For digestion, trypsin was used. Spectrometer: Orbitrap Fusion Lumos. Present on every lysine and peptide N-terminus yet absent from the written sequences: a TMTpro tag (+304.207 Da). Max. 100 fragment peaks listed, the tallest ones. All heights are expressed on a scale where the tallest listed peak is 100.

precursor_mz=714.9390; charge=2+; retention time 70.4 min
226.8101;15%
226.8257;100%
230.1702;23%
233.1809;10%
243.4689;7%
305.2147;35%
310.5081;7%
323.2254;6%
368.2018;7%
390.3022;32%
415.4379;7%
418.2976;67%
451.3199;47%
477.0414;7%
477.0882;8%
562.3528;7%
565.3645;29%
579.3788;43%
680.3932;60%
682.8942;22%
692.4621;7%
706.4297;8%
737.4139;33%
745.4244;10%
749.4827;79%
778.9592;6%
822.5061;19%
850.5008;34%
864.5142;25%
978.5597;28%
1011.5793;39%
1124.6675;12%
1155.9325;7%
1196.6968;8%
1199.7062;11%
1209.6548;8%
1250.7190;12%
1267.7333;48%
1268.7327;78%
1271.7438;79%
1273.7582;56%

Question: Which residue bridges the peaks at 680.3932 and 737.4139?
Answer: The gap comes to 57.0207. The residue that fits is glycine (G), residue mass 57.0215.

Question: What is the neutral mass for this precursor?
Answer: Evaluating 2 × (m/z − 1.00728) gives 1427.863 Da.

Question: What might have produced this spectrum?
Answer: IFN[+0.9840]GIQK, 99%

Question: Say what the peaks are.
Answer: 451.32 y1, 579.38 y2, 692.46 y3, 749.48 y4, 864.51 y5, 1011.58 y6, 418.30 b1, 565.36 b2, 680.39 b3, 737.41 b4, 850.50 b5, 978.56 b6, 562.35 y2-NH3, 390.30 a1, 822.51 a5, 706.43 parent-NH3²⁺, 305.21 cleaved tag

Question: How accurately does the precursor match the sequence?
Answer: The error is +0.1 ppm relative to the theoretical m/z of 714.9389.

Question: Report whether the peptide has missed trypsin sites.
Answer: The peptide contains none.

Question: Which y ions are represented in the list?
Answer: y1, y2, y3, y4, y5 and y6.

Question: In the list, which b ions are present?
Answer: b1, b2, b3, b4, b5 and b6.